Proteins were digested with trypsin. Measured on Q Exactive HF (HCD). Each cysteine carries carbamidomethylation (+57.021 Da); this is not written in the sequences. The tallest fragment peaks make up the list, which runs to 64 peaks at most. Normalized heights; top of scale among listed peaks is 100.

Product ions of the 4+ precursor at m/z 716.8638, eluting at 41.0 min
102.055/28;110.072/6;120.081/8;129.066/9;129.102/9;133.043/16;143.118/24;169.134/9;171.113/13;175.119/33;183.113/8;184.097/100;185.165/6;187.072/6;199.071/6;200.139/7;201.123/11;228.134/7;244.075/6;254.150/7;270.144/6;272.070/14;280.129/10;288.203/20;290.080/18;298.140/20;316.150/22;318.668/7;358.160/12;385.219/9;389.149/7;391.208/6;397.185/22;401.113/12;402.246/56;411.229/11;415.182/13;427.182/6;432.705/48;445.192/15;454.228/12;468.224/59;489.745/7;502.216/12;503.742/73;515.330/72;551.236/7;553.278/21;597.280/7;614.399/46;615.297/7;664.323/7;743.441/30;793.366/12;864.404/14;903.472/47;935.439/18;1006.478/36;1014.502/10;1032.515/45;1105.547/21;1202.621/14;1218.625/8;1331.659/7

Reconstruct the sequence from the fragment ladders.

For precursor m/z 716.8638 and charge 4+: neutral mass 2863.426 Da.

Here is the y series, read from the C-terminus and starting from water plus a proton (19.018):
y1 175.119: +156.101 = R
y2 288.203: +113.084 = L/I
y3 402.246: +114.043 = N
y4 515.330: +113.084 = L/I
y5 614.399: +99.069 = V
y6 743.441: +129.042 = E
y7 903.472: +160.031 = C(+57.02)
y8 1032.515: +129.043 = E
y10 1202.621: +170.106 = perhaps A + V, or G + L/I (order unknown)
y11 1331.659: +129.038 = E
Step from the last y ion to MH+: 1532.77 = a gap, not read here

b series read N-terminus first; origin at a proton (1.007):
b(n) 254.150: +253.143 = perhaps P + R (order unknown)
b(n) 391.208: +137.058 = H
b(n) 551.236: +160.028 = C(+57.02)
b(n) 664.323: +113.087 = L/I
b(n) 793.366: +129.043 = E
b(n) 864.404: +71.038 = A
b(n) 935.439: +71.035 = A
b(n) 1006.478: +71.039 = A
b(n) 1105.547: +99.069 = V
b(n) 1218.625: +113.078 = L/I

Between the cleavages of b 1218.625 and y 1331.659, by the precursor mass: 315.16 = a gap, not read here

Reading, N- to C-terminus: [gap 253.143]HCLEAAAVL[gap 315.16]E[gap 170.106]ECEVLNLR (unresolved stretches are given as masses). Mass does not tell L from I, so L stands for either.

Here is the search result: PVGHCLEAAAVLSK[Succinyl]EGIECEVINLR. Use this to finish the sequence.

253.143 Da is PVG, whose residues add up to 253.143.
315.16 Da is SK[Succinyl], whose residues add up to 315.143.
170.106 Da is GI, whose residues add up to 170.106.
Whole peptide: calculated 2863.421 Da, measured 2863.426.

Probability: 0.90
Ions assigned:
mz,ion
102.055,immonium E
110.072,immonium H
133.043,immonium C(cam)
143.118,int. AV-CO
169.134,a2
171.113,int. AV
175.119,y1
183.113,int. LS-H2O
187.072,int. EG
200.139,int. IN-CO
201.123,int. LS
228.134,int. IN
254.150,b3
272.070,int. EC-H2O
288.203,y2
290.080,int. EC
298.140,int. SK[Succinyl]-H2O
316.150,int. SK[Succinyl]
358.160,int. K[Succinyl]E
385.219,y3-NH3
389.149,int. CEV
391.208,b4
397.185,b7++
402.246,y3
415.182,int. K[Succinyl]EG
427.182,int. SK[Succinyl]E-H2O
432.705,b8++
445.192,int. SK[Succinyl]E
468.224,b9++
502.216,int. SK[Succinyl]EG
503.742,b10++
515.330,y4
551.236,b5
553.278,b11++
614.399,y5
664.323,b6
743.441,y6
793.366,b7
864.404,b8
903.472,y7
935.439,b9
1006.478,b10
1014.502,y8-H2O
1032.515,y8
1105.547,b11
1202.621,y10
1218.625,b12
1331.659,y11